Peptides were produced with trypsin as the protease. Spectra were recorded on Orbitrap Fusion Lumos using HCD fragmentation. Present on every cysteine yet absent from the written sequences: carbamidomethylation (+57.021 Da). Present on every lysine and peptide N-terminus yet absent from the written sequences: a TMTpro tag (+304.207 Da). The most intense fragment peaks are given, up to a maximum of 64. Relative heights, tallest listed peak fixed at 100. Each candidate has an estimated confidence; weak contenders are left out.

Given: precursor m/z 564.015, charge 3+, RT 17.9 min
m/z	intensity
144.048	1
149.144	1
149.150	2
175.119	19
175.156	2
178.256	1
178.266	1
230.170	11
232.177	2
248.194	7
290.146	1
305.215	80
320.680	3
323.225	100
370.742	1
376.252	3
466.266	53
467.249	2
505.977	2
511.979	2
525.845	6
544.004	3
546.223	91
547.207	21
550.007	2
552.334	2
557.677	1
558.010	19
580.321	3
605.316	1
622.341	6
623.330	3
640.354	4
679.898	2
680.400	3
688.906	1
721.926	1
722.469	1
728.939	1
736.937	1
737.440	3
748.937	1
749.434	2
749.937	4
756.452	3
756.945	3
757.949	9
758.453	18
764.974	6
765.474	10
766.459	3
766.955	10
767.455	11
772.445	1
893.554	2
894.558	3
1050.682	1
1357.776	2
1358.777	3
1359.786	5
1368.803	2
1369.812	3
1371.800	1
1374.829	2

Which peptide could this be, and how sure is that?
- ALKEPPRDR: 98%

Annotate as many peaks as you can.
175.119: y1; 290.146: y2; 305.215: tag ion; 320.680: y5²⁺; 376.252: b1; 525.845: b4²⁺; 558.010: parent-H2O³⁺; 622.341: y5-H2O; 623.330: y5-NH3; 640.354: y5; 1050.682: b4

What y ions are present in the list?
y1, y2 and y5.